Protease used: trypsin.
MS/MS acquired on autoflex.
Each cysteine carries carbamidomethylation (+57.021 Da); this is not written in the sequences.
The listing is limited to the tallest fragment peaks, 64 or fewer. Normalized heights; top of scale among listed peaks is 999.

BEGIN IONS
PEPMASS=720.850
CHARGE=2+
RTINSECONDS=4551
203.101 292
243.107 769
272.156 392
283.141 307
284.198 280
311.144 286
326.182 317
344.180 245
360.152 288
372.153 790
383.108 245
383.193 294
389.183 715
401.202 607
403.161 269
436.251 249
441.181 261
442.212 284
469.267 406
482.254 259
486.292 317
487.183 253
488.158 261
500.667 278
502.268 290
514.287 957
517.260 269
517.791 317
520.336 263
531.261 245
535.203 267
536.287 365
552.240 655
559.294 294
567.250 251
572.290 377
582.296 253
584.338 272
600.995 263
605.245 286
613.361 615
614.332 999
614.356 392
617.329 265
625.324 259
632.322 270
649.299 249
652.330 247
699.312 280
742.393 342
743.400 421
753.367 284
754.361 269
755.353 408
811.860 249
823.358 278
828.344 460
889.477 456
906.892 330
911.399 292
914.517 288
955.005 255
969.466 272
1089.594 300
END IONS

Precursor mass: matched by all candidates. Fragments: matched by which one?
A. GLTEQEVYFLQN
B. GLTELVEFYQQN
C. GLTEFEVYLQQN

GLTELVEFYQQN (B). Ion matches (b and y): 2 for A, 10 for B and 4 for C.

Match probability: 99%
What each peak is:
mz,ion
243.107,y2-H2O+
272.156,b3+
344.180,LTE internal
372.153,y3-NH3+
383.193,b4-H2O+
389.183,y3+
401.202,b4+
486.292,a5+
514.287,b5+
552.240,y4+
613.361,b6+
699.312,y5+
742.393,b7+
828.344,y6+
889.477,b8+